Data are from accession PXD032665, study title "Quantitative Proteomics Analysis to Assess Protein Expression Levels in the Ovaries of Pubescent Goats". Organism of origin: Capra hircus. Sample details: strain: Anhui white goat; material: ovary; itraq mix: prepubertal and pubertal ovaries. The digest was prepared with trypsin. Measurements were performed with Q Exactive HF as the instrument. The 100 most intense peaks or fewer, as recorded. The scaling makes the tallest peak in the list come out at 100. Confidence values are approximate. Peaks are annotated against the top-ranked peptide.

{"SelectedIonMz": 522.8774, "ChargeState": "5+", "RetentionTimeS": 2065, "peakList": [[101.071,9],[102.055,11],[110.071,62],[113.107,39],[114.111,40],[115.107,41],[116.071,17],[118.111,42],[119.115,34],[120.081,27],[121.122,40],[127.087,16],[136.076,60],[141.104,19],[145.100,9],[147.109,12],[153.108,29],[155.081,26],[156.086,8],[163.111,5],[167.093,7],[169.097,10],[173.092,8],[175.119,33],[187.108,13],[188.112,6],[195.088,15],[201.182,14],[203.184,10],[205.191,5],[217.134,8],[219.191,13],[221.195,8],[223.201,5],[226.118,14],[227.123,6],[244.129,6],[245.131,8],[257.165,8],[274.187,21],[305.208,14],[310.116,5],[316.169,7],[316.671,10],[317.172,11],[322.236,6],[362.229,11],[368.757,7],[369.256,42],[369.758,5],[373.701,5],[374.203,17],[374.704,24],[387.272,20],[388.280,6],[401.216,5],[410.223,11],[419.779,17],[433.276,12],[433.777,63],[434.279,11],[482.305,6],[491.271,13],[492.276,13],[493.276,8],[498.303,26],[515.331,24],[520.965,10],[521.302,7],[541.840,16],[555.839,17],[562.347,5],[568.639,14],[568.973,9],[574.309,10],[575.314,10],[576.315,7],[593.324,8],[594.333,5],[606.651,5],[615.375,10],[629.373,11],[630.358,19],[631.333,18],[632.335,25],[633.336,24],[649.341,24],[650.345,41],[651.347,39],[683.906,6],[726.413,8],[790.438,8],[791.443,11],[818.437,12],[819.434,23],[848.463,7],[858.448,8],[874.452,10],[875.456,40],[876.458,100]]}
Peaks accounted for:
101.07 imm Q
102.06 imm E
110.07 imm H
113.11 tag reporter
114.11 tag reporter
115.11 tag reporter
118.11 tag reporter
119.12 tag reporter
121.12 tag reporter
136.08 imm Y
175.12 y1+
257.17 y2-NH3+
274.19 y2+
369.26 b1++
369.76 b1++ isotope
387.27 y3+
433.78 b2++
434.28 b2++ isotope
482.31 b3++
498.30 y4-NH3+
515.33 y4+
555.84 b4++
568.64 b9+++
568.97 b9+++ isotope
606.65 b10+++
629.37 b5++
630.36 y5+
726.41 b7++
Best candidate: (+304.21)-K(+304.21)EPFFHGHDNYDQLVR, probability 99%
PTMs: an iTRAQ 8-plex tag on the N-terminus and an iTRAQ 8-plex tag on K1
Monoisotopic mass: 2609.3600 Da
Mass error: -3.6 ppm
Protein: Casein kinase II subunit alpha (CSNK2A1, A0A8C2NMK7)
Protein positions: 321-336
Observed mass: 2609.351 Da
Residues whose order the peaks leave open: H6-G7, H8-D9